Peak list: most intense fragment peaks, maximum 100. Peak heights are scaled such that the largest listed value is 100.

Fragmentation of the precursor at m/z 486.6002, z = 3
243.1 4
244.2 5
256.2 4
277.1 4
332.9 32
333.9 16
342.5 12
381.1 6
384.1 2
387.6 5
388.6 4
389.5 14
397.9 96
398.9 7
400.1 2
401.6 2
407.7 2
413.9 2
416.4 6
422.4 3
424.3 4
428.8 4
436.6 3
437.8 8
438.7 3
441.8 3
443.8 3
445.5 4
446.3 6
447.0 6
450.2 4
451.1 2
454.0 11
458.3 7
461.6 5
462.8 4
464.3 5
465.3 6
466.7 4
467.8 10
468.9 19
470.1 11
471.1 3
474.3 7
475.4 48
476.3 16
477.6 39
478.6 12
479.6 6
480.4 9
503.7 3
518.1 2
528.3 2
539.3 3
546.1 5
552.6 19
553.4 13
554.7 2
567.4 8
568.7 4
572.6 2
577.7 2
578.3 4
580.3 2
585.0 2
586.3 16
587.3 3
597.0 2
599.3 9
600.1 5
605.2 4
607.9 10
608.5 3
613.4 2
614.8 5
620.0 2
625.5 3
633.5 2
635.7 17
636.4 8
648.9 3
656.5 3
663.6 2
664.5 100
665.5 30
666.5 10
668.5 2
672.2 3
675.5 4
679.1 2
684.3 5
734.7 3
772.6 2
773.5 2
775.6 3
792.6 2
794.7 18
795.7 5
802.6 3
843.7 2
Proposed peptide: RVPAQNQPPPEPK (firm, 99%)
Modified residues: none | Formula: C64H104N20O19 | Mass error: +0.1 ppm | Intensity explained: 41% | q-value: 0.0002 | Protein: Tetraspanin family protein (SELMODRAFT_172827, D8RMW5) | Position in protein: 264-276 | Precursor neutral mass: 1456.779 Da | Order not shown by the fragments: R1-V2, P3-A4, P10-E11, P12-K13
Ions assigned: {"y2": 244.2, "b2": 256.2, "y6++": 332.9, "b7++": 397.9, "b4": 424.3, "y8++": 454.0, "y4": 470.1, "y4 iso1": 471.1, "b5": 552.6, "y5": 567.4, "b11++": 607.9, "y6": 664.5, "y6 iso1": 665.5, "y7": 792.6, "b7": 794.7, "b7 iso1": 795.7}

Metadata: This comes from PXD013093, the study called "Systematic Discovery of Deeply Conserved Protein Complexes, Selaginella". Source organism: Selaginella moellendorffii. Recorded for this sample: run type: fraction series; material: green tissue; extract: native protein extract, size exclusion chromatography; fraction: SEC fraction 05. The enzyme used for digestion was trypsin. Acquired on Orbitrap Fusion Lumos. Expect fragment mass errors of up to 0.5 m/z.